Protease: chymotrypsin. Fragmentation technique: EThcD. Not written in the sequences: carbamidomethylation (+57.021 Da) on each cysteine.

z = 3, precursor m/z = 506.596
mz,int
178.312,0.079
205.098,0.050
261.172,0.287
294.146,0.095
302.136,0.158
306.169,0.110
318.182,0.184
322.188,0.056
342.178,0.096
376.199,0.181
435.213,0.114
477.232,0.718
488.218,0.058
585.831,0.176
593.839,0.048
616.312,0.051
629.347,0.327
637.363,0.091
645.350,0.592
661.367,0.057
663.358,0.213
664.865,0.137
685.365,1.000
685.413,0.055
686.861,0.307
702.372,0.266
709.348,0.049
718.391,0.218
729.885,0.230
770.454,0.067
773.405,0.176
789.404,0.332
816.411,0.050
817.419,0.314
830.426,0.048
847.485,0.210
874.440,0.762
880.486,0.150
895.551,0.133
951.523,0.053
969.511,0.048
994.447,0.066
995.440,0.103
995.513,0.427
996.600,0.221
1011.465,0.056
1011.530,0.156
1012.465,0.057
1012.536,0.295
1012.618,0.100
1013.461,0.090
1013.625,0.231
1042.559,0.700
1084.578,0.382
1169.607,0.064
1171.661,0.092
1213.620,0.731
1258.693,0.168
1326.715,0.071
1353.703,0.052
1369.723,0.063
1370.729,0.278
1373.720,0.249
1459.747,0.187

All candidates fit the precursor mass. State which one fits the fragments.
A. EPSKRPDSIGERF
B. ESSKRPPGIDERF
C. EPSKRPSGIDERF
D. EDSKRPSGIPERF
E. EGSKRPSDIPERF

Best fit: D

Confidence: 99%
Matched peaks: z2 306.169, y2 322.188, z3 435.213, c4 477.232, z10 2+ 585.831, y10 2+ 593.839, b5 616.312, z11 2+ 629.347, z5 645.350, y5 661.367, c12 2+ 685.365, z12 2+ 686.861, z6 702.372, y6 718.391, z7 789.404, c7-H 816.411, c7 817.419, c8 874.440, z9 1042.559, c10 1084.578, z10+H 1171.661, c11 1213.620, z11+H 1258.693, c12 1369.723, y12-H2O 1370.729, z12+H 1373.720